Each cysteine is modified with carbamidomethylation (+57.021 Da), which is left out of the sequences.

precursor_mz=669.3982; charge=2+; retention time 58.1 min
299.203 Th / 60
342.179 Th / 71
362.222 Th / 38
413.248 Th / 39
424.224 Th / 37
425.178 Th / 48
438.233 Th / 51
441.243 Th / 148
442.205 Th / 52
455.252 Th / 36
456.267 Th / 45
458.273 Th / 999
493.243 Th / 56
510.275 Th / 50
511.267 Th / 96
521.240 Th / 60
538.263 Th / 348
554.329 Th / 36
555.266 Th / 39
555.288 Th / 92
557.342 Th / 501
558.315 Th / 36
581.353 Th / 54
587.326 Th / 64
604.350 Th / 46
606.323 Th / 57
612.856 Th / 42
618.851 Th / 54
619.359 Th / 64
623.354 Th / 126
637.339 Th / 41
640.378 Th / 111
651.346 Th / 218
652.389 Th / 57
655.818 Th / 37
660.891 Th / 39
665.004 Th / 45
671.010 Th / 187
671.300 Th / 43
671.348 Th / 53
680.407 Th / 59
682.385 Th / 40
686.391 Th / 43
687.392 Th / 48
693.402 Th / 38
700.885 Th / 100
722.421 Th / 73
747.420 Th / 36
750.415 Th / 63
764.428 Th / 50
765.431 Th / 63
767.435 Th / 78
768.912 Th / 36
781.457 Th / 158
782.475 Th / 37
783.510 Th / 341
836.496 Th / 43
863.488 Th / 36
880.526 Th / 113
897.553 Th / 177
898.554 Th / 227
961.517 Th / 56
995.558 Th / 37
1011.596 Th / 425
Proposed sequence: LGGVNNILVPSVR (prob. 0.99)
Modified residues: none; Precursor mass error: -0.6 ppm; Matched intensity: 58%; Bond coverage: 6 of 12; Precursor neutral mass: 1336.782 Da; Order not fixed by the main ion series: G2-V4, P10-R13
Assigned peaks: 458.27 = y4, 557.34 = y5, 1011.60 = y9, 538.26 = b6-NH3, 783.51 = y7, 651.35 = b7-NH3, 897.55 = y8, 781.46 = b8, 441.24 = b5, 880.53 = b9, 555.29 = b6, 342.18 = internal NNI, 764.43 = b8-NH3, 604.35 = y12-NH3^2+, 612.86 = y12^2+, 413.25 = a5, 660.89 = precursor-NH3^2+, 424.22 = b5-NH3

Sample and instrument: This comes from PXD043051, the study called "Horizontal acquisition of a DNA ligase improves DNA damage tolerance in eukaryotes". Organism(s): Adineta vaga. Sample details: material: whole animal soluble protein extract. The protein sample was treated with trypsin for digestion. MS used: timsTOF Pro.